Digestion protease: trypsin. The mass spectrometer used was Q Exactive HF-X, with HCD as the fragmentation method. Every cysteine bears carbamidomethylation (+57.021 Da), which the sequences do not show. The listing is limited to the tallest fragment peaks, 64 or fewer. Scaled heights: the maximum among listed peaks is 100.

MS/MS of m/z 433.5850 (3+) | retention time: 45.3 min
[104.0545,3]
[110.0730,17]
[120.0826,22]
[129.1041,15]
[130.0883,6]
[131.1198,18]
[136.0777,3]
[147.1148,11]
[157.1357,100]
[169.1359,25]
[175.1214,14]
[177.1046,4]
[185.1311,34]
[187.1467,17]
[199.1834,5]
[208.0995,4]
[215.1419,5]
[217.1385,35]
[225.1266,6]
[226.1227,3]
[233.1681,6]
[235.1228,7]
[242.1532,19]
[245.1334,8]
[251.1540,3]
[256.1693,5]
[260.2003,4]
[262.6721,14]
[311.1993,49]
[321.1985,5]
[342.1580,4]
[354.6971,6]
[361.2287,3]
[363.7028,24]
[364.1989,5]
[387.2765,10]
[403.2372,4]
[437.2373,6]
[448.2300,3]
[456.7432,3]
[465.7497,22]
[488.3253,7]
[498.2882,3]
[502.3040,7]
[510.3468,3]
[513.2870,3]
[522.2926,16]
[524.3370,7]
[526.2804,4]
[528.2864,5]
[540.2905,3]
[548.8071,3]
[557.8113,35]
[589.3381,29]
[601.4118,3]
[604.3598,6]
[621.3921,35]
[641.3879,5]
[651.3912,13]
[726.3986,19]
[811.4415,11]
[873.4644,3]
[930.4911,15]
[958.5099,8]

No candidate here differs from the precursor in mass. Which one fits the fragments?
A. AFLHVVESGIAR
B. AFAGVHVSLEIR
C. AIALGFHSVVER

C; AIALGFHSVVER. Looking at matched b and y ions, we get 1 for A, 1 for B and 14 for C.

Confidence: almost certain
Ion assignments: H immonium = 110.07, F immonium = 120.08, a2 = 157.14, y1 = 175.12, b2 = 185.13, ALG internal = 242.15, b3 = 256.17, GFH internal = 342.16, y6-H2O^2 = 354.70, y6^2 = 363.70, y3 = 403.24, y7^2 = 437.24, y8-H2O^2 = 456.74, y8^2 = 465.75, y4 = 502.30, y9-H2O^2 = 513.29, y9^2 = 522.29, y10-H2O^2 = 548.81, y10^2 = 557.81, y5 = 589.34, y6 = 726.40, y7 = 873.46, y8 = 930.49